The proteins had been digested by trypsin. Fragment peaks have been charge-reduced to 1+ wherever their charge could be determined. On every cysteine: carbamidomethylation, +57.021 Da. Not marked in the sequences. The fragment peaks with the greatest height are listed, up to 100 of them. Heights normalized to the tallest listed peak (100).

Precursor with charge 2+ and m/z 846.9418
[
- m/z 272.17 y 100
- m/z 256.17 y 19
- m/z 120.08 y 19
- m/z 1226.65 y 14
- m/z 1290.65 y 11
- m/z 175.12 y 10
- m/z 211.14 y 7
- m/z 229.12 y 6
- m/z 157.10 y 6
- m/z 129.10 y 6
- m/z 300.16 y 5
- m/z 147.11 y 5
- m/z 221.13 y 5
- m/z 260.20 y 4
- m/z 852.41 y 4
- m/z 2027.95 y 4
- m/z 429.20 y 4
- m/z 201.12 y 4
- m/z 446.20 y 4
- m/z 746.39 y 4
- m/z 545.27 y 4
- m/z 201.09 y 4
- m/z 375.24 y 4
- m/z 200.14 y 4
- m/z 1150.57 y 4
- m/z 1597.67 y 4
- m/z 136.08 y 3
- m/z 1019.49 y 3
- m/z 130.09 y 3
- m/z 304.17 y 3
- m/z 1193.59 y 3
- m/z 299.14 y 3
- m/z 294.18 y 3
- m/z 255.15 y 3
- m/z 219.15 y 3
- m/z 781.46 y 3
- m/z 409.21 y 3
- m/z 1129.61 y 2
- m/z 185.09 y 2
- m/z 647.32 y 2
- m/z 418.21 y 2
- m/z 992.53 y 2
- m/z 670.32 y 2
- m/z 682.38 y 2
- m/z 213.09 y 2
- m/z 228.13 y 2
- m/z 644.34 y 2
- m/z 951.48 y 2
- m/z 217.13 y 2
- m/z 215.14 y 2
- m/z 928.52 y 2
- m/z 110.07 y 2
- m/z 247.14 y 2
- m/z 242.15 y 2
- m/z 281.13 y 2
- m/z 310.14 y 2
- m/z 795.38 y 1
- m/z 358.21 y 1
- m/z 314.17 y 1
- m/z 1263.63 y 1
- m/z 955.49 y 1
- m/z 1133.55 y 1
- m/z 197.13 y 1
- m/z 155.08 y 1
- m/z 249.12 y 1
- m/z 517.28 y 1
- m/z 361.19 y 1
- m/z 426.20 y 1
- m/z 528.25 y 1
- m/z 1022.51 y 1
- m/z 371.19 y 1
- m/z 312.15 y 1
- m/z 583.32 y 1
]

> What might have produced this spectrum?
VGVFPSNFVVM[Oxidation]LDPR
Confidence: 99%

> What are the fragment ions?
120.08 (immonium F), 129.10 (a2), 157.10 (b2), 175.12 (y1), 185.09 (internal PS), 201.12 (internal LD-CO), 213.09 (internal DP), 219.15 (internal VF-CO), 229.12 (internal LD), 247.14 (internal VF), 255.15 (y2-NH3), 256.17 (b3), 272.17 (y2), 281.13 (internal PSN-H2O), 299.14 (internal PSN), 304.17 (internal GVF), 361.19 (internal NFV), 446.20 (internal FPSN), 545.27 (y9-NH3(2+)), 583.32 (y5-CH4SO), 644.34 (internal PSNFVV), 647.32 (y5), 682.38 (y6-CH4SO), 746.39 (y6), 781.46 (y7-CH4SO), 992.53 (y8), 1129.61 (y10-CH4SO), 1193.59 (b11), 1226.65 (y11-CH4SO), 1290.65 (y11)